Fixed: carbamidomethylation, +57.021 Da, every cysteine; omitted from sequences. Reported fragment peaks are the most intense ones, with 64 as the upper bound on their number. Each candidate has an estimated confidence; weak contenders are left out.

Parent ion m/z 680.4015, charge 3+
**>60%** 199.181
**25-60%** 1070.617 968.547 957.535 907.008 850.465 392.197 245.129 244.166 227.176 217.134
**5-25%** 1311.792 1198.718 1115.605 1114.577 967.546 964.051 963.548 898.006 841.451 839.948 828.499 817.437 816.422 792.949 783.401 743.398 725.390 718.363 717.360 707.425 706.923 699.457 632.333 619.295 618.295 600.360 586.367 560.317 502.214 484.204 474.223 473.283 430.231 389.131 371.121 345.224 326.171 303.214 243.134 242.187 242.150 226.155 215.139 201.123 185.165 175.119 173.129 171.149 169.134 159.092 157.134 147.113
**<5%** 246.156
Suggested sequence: ILIDGDTLKLEEILQVAR
Posterior probability: 0.90
Calculated mass: 2038.1674 Da
Mass error: +7.5 ppm
Share of listed intensity explained: 53%
Bonds covered: 16 of 17
Source protein: Histidine ammonia-lyase (hutH, Q1D6R1)
Protein positions: 6-23
Organism: Myxococcus xanthus
Neutral mass: 2038.183 Da
Stretches of unproven order: G5-D6
Fragment matches: y1 +R 175.12, y2 +A 246.16, y3 +V 345.22, y4 +Q 473.28, y5 +L 586.37, y6 +I 699.46, y7 +E 828.50, y8 +E 957.54, y9 +L 1070.62, y10 +K 1198.72, y11 +L 1311.79, y12++ +T 706.92, y14++ +GD 792.95, y15++ +D 850.47, y16++ +I 907.01, y17++ +L 963.55, b2 +IL 227.18, y16-H2O++ 898.01, a2 199.18, TL internal 215.14, LQ internal 242.15, LK internal 242.19, LE internal 243.13, DGDT internal 389.13, y12++ M+1 707.43, y17++ M+1 964.05

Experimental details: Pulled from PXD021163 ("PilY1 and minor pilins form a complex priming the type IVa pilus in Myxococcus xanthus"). Biological source: Myxococcus xanthus DK 1622. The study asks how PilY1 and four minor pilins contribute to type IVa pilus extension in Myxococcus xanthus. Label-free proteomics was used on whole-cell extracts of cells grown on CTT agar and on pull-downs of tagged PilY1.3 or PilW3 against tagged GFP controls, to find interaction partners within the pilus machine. Sample conditions: strain: DK1622 derivative. Digestion enzyme: trypsin. The data come from Q Exactive.